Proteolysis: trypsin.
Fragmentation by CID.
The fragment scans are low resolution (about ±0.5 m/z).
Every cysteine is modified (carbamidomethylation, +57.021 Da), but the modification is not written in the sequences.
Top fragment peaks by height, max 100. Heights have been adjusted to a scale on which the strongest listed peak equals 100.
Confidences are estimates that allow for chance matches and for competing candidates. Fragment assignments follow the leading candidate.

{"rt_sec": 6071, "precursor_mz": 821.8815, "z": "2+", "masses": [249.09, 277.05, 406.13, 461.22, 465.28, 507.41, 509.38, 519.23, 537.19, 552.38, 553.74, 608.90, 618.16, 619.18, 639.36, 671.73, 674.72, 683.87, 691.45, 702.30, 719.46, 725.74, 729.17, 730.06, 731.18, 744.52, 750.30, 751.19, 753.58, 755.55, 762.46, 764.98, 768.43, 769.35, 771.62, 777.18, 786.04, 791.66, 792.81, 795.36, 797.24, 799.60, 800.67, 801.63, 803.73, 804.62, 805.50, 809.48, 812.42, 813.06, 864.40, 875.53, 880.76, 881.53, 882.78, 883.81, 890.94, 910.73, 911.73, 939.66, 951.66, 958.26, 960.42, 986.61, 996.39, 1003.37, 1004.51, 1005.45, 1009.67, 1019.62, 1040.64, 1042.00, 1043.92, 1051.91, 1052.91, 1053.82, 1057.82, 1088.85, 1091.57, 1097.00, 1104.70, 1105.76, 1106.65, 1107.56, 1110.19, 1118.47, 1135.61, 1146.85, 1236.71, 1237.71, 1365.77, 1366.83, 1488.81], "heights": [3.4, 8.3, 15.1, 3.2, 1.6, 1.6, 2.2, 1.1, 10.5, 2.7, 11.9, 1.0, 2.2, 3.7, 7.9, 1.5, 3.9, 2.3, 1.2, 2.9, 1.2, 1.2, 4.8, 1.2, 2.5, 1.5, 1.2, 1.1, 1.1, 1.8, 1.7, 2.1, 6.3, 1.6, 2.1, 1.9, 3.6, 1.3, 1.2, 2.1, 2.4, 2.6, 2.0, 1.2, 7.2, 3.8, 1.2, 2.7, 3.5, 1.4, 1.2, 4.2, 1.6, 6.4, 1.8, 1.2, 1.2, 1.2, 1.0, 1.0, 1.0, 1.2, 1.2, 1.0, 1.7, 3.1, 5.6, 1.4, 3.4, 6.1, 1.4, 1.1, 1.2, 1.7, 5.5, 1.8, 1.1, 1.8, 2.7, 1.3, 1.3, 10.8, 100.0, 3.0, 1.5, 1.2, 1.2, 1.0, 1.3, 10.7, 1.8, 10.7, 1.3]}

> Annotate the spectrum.
552.38: y4, 639.36: y5 +S, 768.43: y6 +E, 881.53: y7 +L, 1009.67: y8 +Q, 1106.65: y9 +P, 553.74: y9(2+), 1237.71: y10 +M, 1366.83: y11 +E, 683.87: y11(2+), 277.05: b2 +FE, 406.13: b3 +E, 537.19: b4 +M, 875.53: b7 +PQL, 1004.51: b8 +E, 1091.57: b9 +S, 249.09: a2, 509.38: a4, 769.35: y6 13C, 1005.45: b8 13C, 1107.56: y9 13C

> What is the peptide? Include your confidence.
FEEMPQLESSFYK(+8)
Estimated probability: 0.99

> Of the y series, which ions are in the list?
y4, y5, y6, y7, y8, y9, y10 and y11.

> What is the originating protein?
Uncharacterized protein (NWMN_2348, A0A0H3KAA6), residues 145 to 157.

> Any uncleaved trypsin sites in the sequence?
It has none.